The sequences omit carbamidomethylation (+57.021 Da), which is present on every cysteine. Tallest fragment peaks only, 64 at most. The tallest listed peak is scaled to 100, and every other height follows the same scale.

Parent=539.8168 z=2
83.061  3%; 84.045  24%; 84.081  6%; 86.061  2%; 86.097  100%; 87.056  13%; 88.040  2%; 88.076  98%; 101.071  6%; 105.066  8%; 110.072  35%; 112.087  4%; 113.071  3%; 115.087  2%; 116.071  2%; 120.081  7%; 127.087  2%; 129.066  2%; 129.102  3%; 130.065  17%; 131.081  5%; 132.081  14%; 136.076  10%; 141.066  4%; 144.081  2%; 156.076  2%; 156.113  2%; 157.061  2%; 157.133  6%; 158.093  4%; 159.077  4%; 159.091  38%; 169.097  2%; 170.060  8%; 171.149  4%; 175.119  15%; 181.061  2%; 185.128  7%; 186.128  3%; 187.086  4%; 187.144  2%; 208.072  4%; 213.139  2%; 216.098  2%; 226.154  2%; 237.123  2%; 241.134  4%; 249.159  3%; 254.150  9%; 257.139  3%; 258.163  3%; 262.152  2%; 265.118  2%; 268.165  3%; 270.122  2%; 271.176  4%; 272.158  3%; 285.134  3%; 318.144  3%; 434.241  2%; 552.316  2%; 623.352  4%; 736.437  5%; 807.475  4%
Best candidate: GTIALATYLR, 0.99
Theoretical neutral mass: 1077.6182 Da
Share of listed intensity explained: 32%
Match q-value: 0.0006
Neutral mass: 1077.619 Da
Order not shown by the fragments: G1-T2, T7-L9
Annotated peaks: [(175.119, "y1"), (552.316, "y4"), (623.352, "y5"), (736.437, "y6"), (807.475, "y7"), (159.077, "b2"), (272.158, "b3"), (158.093, "y1-NH3"), (271.176, "y2-NH3"), (434.241, "y3-NH3"), (141.066, "b2-H2O"), (254.150, "b3-H2O"), (131.081, "a2"), (86.097, "immonium L/I"), (112.087, "immonium R-NH3"), (136.076, "immonium Y")]

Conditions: Protease for the digest: trypsin. Acquired with HCD fragmentation.